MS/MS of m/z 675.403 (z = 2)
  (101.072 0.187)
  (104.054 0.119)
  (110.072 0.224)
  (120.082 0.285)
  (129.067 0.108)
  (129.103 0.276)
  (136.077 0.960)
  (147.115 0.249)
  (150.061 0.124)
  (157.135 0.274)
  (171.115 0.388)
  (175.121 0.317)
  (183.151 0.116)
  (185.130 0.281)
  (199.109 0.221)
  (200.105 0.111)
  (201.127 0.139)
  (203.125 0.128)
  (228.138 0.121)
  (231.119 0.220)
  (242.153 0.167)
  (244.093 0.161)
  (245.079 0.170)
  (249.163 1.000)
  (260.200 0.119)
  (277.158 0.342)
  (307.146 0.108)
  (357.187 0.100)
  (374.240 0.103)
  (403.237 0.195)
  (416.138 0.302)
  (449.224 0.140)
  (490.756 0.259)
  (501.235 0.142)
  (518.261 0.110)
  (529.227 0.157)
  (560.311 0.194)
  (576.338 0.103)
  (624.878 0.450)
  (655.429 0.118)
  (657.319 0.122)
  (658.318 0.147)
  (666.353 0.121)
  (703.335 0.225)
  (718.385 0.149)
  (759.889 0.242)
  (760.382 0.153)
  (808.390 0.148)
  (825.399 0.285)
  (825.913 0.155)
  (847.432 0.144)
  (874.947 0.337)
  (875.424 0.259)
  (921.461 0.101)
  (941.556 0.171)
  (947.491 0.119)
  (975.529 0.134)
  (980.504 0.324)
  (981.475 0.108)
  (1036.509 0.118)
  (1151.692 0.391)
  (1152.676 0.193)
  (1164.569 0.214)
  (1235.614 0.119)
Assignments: 147.115 y1 +K, 260.200 y2 +L, 655.429 y6, 941.556 y9 +GQT, 1151.692 y11 +PL, 624.878 y12++ +P, 199.109 b2 +TP, 129.103 y1-H2O, 171.115 a2, 101.072 Imm-Q
Ranking:
1. TPPLGQTPQLGLK [moderate]

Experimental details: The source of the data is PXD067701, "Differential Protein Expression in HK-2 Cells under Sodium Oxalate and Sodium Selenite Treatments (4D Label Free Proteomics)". The sample was obtained from Homo sapiens. Experimental condition: strain: HK-2; material: cells. The digest was prepared with trypsin. Fragmentation was carried out by HCD, with Q Exactive as the instrument.